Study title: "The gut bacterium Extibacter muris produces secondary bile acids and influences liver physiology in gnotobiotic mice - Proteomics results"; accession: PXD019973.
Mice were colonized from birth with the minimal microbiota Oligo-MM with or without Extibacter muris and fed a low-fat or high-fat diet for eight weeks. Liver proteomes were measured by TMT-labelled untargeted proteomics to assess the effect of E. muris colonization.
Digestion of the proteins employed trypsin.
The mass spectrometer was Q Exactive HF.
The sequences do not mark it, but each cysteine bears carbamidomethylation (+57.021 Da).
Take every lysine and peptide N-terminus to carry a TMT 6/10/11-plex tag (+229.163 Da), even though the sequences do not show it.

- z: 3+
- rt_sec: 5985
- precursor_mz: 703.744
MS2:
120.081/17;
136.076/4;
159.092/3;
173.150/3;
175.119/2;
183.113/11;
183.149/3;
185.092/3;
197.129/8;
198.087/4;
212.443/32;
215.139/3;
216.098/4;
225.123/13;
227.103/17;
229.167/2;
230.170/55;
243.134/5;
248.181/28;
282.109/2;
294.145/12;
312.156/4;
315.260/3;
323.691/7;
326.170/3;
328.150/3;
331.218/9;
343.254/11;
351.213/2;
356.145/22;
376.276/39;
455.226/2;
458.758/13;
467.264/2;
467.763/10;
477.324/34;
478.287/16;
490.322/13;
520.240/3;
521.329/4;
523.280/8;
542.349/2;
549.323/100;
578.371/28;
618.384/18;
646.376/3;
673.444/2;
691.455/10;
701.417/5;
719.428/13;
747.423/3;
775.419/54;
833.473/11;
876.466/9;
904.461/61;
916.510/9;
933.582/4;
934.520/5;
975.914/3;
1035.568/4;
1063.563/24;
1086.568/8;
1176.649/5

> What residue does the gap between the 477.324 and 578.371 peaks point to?
Subtraction gives 101.047, which matches the residue mass of threonine (T) (101.048).

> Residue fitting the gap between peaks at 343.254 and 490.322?
Delta = 147.068; match: phenylalanine (F) (residue mass 147.068).

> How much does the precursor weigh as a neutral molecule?
2108.210 Da, i.e. (m/z − 1.00728) × 3.

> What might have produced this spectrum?
LFQTNTELLELTTK
Match confidence: 99%

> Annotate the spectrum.
376.28: y1, 477.32: y2, 578.37: y3, 691.46: y4, 933.58: y6, 343.25: b1, 490.32: b2, 618.38: b3, 719.43: b4, 833.47: b5, 934.52: b6, 1063.56: b7, 1176.65: b8, 673.44: y4-H2O, 701.42: b4-H2O, 916.51: b6-H2O, 315.26: a1, 1035.57: a7, 120.08: immonium F, 230.17: cleaved tag

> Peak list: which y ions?
y1, y2, y3, y4 and y6.

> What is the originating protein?
Phospholipid-transporting ATPase 11C (Atp11c, Q9QZW0), residues 690 to 703.